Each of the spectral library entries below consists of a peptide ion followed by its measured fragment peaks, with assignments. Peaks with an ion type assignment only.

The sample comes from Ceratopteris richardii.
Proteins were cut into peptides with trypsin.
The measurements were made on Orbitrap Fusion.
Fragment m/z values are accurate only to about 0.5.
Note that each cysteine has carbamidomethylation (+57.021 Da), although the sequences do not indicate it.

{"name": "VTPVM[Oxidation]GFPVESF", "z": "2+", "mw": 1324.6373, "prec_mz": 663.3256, "mz": [748.2,578.0,653.9,749.2,579.1,1125.3,929.2,253.1,944.3,544.3,725.2,601.2,1160.3], "rel": [10000,7993,4956,3914,3306,1041,959,569,567,454,453,445,403], "annotation": ["b7+","y5+","p-H2O++","b7+ iso1","y5+ iso1","y10+","y8+","y2+","b9+","b5+","y6+","b6+","b11+"]}
Match confidence: high

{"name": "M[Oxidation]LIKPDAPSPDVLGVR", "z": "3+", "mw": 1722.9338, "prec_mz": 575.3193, "mz": [470.3,378.2,785.2,755.2,461.2,485.2,969.2,786.3,543.3,444.2,714.3,732.3,756.3,775.4,331.1,725.9,842.3], "rel": [10000,8995,7777,7644,6516,5964,4300,3413,3236,3110,2777,2693,2661,2047,1891,1840,1697], "annotation": ["y9++","y7++","b7+","y7+","y9-H2O++","b9++ or b4-NH3+","b9+","b7+ iso1","y5+","y4+","b6+","y14++","y7+ iso1","b15++","y3+","b14++","y8+"]}
Match confidence: high

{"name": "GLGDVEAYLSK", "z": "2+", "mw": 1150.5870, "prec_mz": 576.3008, "mz": [981.5,567.1,710.3,982.5,442.3,809.4,347.2,711.3,805.4,234.2,343.2,918.3,424.2,810.4,924.6], "rel": [10000,7915,7617,4692,3206,2585,2219,1702,1696,1289,1191,1183,1121,1015,927], "annotation": ["y9+","p-H2O++","y6+","y9+ iso1","b5+","y7+","y3+","y6+ iso1","b8+","y2+","b4+","b9+","b5-H2O+","y7+ iso1","y8+"]}
Match confidence: high